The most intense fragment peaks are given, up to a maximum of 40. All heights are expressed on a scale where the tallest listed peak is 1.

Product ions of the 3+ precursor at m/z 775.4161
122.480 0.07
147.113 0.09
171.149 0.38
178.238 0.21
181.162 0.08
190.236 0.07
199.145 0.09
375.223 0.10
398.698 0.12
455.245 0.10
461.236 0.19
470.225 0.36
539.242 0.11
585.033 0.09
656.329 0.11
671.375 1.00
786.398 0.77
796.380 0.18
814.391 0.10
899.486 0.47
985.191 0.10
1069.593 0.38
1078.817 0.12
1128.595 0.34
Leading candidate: VVPESGVSVASIATQIDPIENAK
Posterior probability: 90%
Modified residues: none; Elemental formula: C101H170N26O36; Monoisotopic mass: 2323.2271 Da; Precursor mass error: -0.3 ppm; Intensity explained: 66%; Cleavages seen: 7 of 22; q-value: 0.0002; Order not fixed by the main ion series: P3-A13, T14-Q15, P18-I19, E20-A22
Assigned peaks: 147.113 -> y1, 171.149 -> a2, 199.145 -> b2, 461.236 -> y4, 470.225 -> PESGV internal, 671.375 -> y6, 786.398 -> y7, 899.486 -> y8, 1128.595 -> y10

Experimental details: The study's record names Spodoptera frugiperda and Trichoplusia ni. Sample conditions: strain: High Five; material: cells; extract: tryptic peptides, high pH reversed-phase prefractionated; method: MaxQuant Andromeda peak list, HCD FTMS. Proteins were cut into peptides with trypsin. These are deconvoluted peaks, so an ion of higher charge, the precursor included, can appear at its 1+ m/z.